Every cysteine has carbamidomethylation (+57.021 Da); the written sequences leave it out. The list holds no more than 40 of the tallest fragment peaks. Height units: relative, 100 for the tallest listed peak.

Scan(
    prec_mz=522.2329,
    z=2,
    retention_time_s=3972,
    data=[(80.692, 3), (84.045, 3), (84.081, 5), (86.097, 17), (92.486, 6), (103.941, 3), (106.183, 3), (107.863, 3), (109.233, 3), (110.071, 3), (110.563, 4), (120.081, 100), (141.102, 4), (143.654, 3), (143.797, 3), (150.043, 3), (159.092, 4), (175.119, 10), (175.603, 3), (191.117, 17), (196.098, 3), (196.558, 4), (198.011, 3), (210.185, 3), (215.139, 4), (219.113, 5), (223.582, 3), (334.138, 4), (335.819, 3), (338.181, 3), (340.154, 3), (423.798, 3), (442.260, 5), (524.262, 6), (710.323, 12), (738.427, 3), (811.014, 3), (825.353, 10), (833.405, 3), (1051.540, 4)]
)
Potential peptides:
1. FADGEWYR, probability 0.99
Modified residues: none | Molecular formula: C49H62N12O14 | Precursor mass error: +0.4 ppm | Share of listed intensity explained: 61% | Bond coverage: 5 of 7 | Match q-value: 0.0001 | From protein: Staphylococcal nuclease domain-containing protein (SND1, A0A671Z3A8) | Location: 741-748 | Taxon: Sparus aurata | Observed mass: 1042.451 Da
Fragment matches:
E-H2O immonium	84.045
F immonium	120.081
W immonium	159.092
y1	175.119
a2	191.117
b2	219.113
b3	334.138
y2	338.181
y3	524.262
y5	710.323
y6	825.353

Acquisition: The sample was taken from Sparus aurata. Conditions of this sample: material: liver; trial: overcrowding; time: 54 days. Protein cleavage by trypsin. Source instrument: Q Exactive.